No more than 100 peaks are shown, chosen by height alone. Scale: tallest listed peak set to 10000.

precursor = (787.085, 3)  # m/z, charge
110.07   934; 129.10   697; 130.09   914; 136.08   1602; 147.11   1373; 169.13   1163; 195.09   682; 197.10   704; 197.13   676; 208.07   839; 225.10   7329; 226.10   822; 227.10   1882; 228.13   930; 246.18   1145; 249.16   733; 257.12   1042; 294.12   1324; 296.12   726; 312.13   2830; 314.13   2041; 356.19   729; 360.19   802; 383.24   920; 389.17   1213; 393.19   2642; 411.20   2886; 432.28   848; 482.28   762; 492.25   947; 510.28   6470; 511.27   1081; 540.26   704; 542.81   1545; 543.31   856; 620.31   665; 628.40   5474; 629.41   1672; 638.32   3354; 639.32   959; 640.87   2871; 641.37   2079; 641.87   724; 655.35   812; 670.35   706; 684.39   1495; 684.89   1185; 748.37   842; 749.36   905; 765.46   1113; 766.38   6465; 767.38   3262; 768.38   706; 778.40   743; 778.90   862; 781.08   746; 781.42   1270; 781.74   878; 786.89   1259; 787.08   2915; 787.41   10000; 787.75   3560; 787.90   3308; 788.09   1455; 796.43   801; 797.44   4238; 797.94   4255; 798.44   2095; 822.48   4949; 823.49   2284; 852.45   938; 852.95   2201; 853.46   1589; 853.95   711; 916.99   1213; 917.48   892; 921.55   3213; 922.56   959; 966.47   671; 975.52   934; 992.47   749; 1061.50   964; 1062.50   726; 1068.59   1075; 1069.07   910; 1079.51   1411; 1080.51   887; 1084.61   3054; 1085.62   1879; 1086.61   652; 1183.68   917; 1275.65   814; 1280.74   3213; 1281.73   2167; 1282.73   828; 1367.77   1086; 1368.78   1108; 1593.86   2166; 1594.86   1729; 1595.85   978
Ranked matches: {"SHSVVQQPESPVYVGHPVSVVK": "confident, 99%"}
Calculated monoisotopic mass: 2358.2332 Da
Matched intensity: 75%
Assigned peaks: y1 = 147.11; y2 = 246.18; y4 = 432.28; y6 = 628.40; y7 = 765.46; y8 = 822.48; y9 = 921.55; y10 = 1084.61; y10^2 = 542.81; y11 = 1183.68; y12 = 1280.74; y12^2 = 640.87; y13 = 1367.77; y13^2 = 684.39; y15 = 1593.86; y15^2 = 797.44; b2 = 225.10; b3 = 312.13; b4 = 411.20; b6 = 638.32; b7 = 766.38; b10 = 1079.51; b10^2 = 540.26; y1-H2O = 129.10; y1-NH3 = 130.09; y16-H2O^2 = 852.45; y16-NH3^2 = 852.95; y17-NH3^2 = 916.99; b3-H2O = 294.12; b4-H2O = 393.19; b5-H2O = 492.25; b6-H2O = 620.31; b7-H2O = 748.37; b7-NH3 = 749.36; b10-H2O = 1061.50; a2 = 197.10; precursor-H2O^3 = 781.08; precursor-NH3^3 = 781.42; precursor^3 = 787.08; internal-PV-CO = 169.13; internal-GH = 195.09; internal-PV = 197.13; internal-PE = 227.10; internal-VQ = 228.13; internal-QQ = 257.12; internal-PES-H2O = 296.12; internal-PES = 314.13; internal-VQQ = 356.19; internal-PVY = 360.19; imm. H = 110.07; imm. Y = 136.08; b2 isotope = 226.10; y10^2 isotope = 543.31; y6 isotope = 629.41; b6 isotope = 639.32; y12^2 isotope = 641.37; y12^2 2nd isotope = 641.87; y13^2 isotope = 684.89; b7 isotope = 767.38; b7 2nd isotope = 768.38; y15^2 isotope = 797.94; y15^2 2nd isotope = 798.44; y8 isotope = 823.49; y16-NH3^2 isotope = 853.46; y16-NH3^2 2nd isotope = 853.95; y17-NH3^2 isotope = 917.48; b10-H2O isotope = 1062.50; b10 isotope = 1080.51; y10 isotope = 1085.62; y12 isotope = 1281.73; y12 2nd isotope = 1282.73; y13 isotope = 1368.78; y15 isotope = 1594.86

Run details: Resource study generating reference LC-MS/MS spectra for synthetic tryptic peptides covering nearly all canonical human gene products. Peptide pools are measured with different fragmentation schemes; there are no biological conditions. Sample conditions: run type: standard. The experiment used HCD for fragmentation. The peptides are synthetic standards.